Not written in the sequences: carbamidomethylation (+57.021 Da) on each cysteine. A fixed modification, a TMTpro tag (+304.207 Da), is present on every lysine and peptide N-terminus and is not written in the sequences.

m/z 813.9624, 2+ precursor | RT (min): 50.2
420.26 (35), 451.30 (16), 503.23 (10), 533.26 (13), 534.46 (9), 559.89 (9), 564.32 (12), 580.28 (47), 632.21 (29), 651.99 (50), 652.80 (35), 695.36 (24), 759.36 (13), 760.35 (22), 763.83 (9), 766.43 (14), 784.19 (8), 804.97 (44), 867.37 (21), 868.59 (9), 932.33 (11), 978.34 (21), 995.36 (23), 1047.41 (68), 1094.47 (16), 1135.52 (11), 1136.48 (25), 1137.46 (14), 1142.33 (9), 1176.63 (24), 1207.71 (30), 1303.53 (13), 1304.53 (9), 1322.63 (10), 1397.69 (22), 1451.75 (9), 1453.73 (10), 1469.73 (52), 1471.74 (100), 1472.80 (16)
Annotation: b1 (420.26), y1 (451.30), b2 (533.26), y2 (580.28), b3 (632.21), y3 (695.36), b4 (760.35), y4 (766.43), prec-H2O++ (804.97), y5 (867.37), b6 (932.33), y6 (995.36), b7 (1047.41), y7 (1094.47), b8 (1176.63), y8 (1207.71)
Assignment: DLVQTADEK (99%)
PTMs: only the fixed ones | Theoretical neutral mass: 1625.9121 Da | Precursor error: -1.2 ppm | Matched intensity: 47% | Bond coverage: 8 of 8 | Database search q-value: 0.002 | Observed mass: 1625.910 Da | Peptide ends: one end was not made by the enzyme | Order taken from the database: none

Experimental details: Taxon: Homo sapiens. Enzyme used for proteolysis: trypsin. Acquisition details: instrument Orbitrap Fusion Lumos, fragmentation CID. MS2 resolution: low (0.5 m/z tolerance).